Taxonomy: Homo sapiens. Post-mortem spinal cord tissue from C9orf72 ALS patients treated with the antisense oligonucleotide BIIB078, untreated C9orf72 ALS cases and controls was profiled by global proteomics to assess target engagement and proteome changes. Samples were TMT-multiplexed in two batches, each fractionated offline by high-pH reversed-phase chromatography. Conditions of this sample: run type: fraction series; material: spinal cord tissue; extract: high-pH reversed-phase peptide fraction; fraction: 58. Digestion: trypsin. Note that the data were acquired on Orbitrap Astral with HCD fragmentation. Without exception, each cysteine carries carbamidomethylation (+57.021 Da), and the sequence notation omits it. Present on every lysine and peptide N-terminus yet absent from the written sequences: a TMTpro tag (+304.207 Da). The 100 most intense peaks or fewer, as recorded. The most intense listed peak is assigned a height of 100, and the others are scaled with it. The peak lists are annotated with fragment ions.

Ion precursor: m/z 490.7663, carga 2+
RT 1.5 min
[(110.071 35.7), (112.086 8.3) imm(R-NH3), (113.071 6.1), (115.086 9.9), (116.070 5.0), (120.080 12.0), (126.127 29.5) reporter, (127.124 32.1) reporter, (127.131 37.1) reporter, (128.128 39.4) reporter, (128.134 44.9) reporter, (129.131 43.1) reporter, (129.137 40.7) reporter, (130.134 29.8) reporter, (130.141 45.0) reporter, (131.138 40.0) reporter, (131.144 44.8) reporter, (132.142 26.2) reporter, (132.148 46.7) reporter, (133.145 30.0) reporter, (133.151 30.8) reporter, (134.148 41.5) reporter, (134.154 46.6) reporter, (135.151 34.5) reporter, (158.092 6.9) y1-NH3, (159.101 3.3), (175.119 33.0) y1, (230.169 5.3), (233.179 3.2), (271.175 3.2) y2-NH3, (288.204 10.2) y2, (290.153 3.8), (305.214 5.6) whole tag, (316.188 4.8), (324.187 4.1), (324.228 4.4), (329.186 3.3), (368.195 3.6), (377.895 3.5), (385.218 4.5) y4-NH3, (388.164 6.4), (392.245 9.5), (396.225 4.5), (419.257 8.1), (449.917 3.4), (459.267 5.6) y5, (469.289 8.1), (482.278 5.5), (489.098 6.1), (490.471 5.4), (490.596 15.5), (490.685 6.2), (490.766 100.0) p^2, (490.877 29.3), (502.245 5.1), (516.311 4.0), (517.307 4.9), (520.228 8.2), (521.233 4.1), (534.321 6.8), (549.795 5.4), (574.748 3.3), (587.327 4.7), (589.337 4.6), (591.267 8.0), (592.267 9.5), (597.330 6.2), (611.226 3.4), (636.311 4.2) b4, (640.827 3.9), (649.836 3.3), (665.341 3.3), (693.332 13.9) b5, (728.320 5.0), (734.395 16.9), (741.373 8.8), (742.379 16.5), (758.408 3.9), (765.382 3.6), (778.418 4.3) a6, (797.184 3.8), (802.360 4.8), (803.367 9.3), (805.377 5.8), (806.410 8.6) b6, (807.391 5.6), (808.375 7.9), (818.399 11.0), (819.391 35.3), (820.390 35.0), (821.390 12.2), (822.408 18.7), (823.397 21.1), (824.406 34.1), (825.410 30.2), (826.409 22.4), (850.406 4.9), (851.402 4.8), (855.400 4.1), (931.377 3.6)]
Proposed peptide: CGGGGLR (likely)